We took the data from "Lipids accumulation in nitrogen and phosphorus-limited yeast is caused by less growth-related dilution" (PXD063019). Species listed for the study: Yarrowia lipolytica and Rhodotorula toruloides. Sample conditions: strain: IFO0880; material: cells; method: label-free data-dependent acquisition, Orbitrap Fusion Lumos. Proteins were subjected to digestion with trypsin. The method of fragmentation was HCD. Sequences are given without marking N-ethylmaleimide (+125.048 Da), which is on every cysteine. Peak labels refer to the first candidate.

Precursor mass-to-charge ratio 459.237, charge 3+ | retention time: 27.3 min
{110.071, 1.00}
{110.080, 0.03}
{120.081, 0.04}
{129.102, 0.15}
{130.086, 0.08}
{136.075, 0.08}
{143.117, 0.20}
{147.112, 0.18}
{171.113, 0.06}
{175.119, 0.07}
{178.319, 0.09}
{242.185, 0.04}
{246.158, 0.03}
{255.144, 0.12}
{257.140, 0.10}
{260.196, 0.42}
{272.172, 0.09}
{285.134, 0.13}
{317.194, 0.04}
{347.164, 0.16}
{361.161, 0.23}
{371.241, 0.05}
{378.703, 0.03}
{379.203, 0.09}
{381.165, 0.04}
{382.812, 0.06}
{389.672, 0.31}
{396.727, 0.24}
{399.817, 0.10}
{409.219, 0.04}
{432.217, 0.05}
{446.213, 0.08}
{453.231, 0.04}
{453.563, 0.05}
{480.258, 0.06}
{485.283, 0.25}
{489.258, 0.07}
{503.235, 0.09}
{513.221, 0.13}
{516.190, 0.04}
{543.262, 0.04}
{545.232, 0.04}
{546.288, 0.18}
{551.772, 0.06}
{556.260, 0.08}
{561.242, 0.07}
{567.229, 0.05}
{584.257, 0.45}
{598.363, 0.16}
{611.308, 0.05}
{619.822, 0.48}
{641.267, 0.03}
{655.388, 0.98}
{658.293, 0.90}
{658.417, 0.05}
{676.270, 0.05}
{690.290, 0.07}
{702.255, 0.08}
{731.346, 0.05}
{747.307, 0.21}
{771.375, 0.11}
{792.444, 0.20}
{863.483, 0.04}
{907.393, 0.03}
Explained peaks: 175.119 -> y1+ +R, 272.172 -> y2+ +P, 371.241 -> y3+ +V, 485.283 -> y4+ +N, 598.363 -> y5+ +I, 655.388 -> y6+ +G, 792.444 -> y7+ +H, 396.727 -> y7++, 863.483 -> y8+ +A, 546.288 -> y10++ +NN, 619.822 -> y11++ +F, 285.134 -> b2+ +HF, 513.221 -> b4+ +NN, 584.257 -> b5+ +A, 361.161 -> b6++ +H, 389.672 -> b7++ +G, 446.213 -> b8++ +I, 503.235 -> b9++ +N, 255.144 -> y2-NH3+, 611.308 -> y11-NH3++, 381.165 -> b3-H2O+, 567.229 -> b5-NH3+, 257.140 -> a2+, 556.260 -> a5+, 453.231 -> prec-H2O+++, 453.563 -> prec-NH3+++, 143.117 -> internal-GI-CO, 171.113 -> internal-GI, 110.071 -> immonium H, 120.081 -> immonium F
Peptide candidates: {"HFNNAHGINVPR": "almost certain"}
PTMs: none
Chemical formula: C60H90N22O16
Calculated mass: 1374.6905 Da
Explained intensity: 62%
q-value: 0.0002
Measured neutral mass: 1374.689 Da
Order taken from the database: none